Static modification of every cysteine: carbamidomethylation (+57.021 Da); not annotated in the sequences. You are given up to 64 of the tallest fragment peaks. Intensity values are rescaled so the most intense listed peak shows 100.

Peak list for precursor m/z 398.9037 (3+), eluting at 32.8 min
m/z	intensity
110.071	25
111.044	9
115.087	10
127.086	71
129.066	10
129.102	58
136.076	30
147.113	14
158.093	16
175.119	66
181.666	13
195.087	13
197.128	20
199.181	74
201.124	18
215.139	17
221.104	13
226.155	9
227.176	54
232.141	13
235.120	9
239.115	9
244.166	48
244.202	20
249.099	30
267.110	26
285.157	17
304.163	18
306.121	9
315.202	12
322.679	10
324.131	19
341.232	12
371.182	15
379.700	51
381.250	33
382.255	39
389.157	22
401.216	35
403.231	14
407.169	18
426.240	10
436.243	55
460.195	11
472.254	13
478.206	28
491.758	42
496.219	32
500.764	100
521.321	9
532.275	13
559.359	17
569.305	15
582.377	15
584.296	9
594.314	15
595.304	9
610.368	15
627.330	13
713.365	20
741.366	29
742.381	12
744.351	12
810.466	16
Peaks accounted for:
y1-H2O: 129.102
y1: 147.113
y2-H2O: 226.155
y2: 244.166
y3: 315.202
b3: 341.232
y4-NH3: 426.240
b5-H2O: 521.321
a6: 582.377
b6: 610.368
Likeliest peptide: LARPTAAAQAPK
Conf.: good, 90%
Not ruled out: none
PTMs: none; Elemental formula: C52H91N17O15; Calculated monoisotopic mass: 1193.6881 Da; Mass error: +1.0 ppm; Backbone bonds with an ion: 5 of 11; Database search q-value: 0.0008; Protein: Neutral ceramidase (Rv0669c, O06769); Location: 368-379; Residues whose order the peaks leave open: L1-R3, P4-A6, A7-Q9

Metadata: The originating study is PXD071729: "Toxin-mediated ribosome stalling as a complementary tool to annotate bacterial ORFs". Origin (species): Mycobacterium tuberculosis H37Rv. Enzyme: trypsin. Data were collected on Orbitrap Eclipse.